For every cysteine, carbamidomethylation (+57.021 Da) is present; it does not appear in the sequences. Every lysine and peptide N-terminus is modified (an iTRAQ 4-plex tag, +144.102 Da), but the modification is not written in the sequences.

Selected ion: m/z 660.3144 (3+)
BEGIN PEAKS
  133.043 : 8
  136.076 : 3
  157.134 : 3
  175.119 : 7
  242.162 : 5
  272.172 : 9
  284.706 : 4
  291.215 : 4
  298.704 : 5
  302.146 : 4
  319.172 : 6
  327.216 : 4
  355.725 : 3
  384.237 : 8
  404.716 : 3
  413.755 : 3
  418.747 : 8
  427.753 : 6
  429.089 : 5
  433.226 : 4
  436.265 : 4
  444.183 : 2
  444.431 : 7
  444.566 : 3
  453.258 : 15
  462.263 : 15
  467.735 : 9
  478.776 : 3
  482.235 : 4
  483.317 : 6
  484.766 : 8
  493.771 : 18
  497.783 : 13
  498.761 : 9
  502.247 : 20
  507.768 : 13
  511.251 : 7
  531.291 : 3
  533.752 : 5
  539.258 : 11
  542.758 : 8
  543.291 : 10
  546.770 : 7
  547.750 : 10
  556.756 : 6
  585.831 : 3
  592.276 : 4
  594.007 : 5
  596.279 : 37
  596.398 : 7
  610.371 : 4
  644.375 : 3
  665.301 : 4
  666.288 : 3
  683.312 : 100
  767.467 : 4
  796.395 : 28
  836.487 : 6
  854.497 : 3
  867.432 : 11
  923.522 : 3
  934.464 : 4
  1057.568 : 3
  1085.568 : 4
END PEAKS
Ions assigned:
y1 +R 175.12
y3 +GS 319.17
y4 +Y 482.24
y5 +G 539.26
y6 +G 596.28
y7 +S 683.31
y8 +I 796.40
y9 +A 867.43
b6^2 404.72
b7^2 +G 433.23
b9^2 +SC 556.76
b10^2 +A 592.28
y3-NH3 302.15
y7-H2O 665.30
y7-NH3 666.29
b3-H3PO4 483.32
b3-H3PO4^2 242.16
b4-H3PO4 596.40
b4-H3PO4^2 298.70
b5-H3PO4^2 327.22
b6-H3PO4^2 355.73
b7-H3PO4 767.47
b7-H3PO4^2 384.24
b8-H3PO4 854.50
b8-H2O 934.46
b8-H3PO4^2 427.75
b8-H2O^2 467.74
b9-H3PO4^2 507.77
b9-H2O^2 547.75
b10-H3PO4 1085.57
b10-H3PO4^2 543.29
immonium C(cam) 133.04
immonium Y 136.08
Possible sequences:
* RIS(ph)IGGGSCAISGGYGSR (near certain, 99%)
Monoisotopic mass: 1977.9214 Da | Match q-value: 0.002

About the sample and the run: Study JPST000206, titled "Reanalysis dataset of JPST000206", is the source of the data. Source species: Homo sapiens. Experimental condition: strain: HCT116; material: cells; extract: IMAC phosphopeptide enrichment; itraq mix: metastatic clone (116, 117) and non-metastatic parent clone (114, 115). Protease: trypsin. The peptides were measured on LTQ Orbitrap Velos.